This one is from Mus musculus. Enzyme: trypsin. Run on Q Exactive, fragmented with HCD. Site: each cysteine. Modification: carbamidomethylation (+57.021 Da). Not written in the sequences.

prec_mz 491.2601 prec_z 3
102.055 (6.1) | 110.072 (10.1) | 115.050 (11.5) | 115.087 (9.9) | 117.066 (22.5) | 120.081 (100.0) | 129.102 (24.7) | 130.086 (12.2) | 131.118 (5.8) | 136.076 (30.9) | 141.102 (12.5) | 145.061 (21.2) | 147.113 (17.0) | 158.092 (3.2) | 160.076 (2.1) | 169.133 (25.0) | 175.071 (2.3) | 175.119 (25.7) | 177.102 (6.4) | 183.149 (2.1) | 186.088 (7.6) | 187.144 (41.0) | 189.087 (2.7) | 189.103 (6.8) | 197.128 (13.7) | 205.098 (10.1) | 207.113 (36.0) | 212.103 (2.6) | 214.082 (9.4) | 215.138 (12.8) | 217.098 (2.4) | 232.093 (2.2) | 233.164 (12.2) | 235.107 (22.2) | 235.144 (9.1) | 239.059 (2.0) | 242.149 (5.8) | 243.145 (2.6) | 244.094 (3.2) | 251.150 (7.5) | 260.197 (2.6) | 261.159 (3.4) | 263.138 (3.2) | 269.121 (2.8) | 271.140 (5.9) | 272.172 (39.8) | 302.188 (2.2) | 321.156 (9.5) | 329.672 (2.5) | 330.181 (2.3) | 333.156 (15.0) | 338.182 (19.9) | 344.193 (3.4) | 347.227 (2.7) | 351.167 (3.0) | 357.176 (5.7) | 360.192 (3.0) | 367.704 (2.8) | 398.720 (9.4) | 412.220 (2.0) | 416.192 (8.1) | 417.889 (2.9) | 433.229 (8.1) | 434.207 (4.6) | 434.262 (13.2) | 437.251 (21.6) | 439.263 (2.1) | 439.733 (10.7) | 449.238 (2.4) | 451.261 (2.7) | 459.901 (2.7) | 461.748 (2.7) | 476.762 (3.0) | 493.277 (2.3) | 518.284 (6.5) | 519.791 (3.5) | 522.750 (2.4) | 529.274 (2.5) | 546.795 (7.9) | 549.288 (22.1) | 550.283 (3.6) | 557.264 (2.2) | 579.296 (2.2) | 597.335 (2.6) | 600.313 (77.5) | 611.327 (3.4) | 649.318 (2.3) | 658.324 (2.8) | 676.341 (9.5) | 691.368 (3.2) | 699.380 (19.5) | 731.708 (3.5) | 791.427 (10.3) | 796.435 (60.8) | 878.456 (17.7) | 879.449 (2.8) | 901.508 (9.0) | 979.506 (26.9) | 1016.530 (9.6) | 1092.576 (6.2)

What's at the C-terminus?
R (arginine).

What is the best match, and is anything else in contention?
* FGQTK(gg)PVYVYR (99%)

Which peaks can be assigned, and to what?
120.081 -> Imm-F, 136.076 -> Imm-Y, 158.092 -> y(1)-NH3, 175.119 -> y(1), 177.102 -> a(2), 205.098 -> b(2), 321.156 -> y(2)-NH3, 329.672 -> b(5)-H2O^2, 333.156 -> b(3), 338.182 -> y(2), 360.192 -> internal PVY, 398.720 -> y(6)^2, 416.192 -> b(4)-H2O, 434.207 -> b(4), 437.251 -> y(3), 439.263 -> internal K(gg)PV, 519.791 -> y(7)^2, 529.274 -> internal GQTK(gg), 600.313 -> y(4), 658.324 -> b(5)-H2O, 676.341 -> b(5), 699.380 -> y(5), 796.435 -> y(6)

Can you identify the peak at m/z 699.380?
That's y(5) at m/z 699.380, in other words the last 5 residues (VYVYR), charge 1+.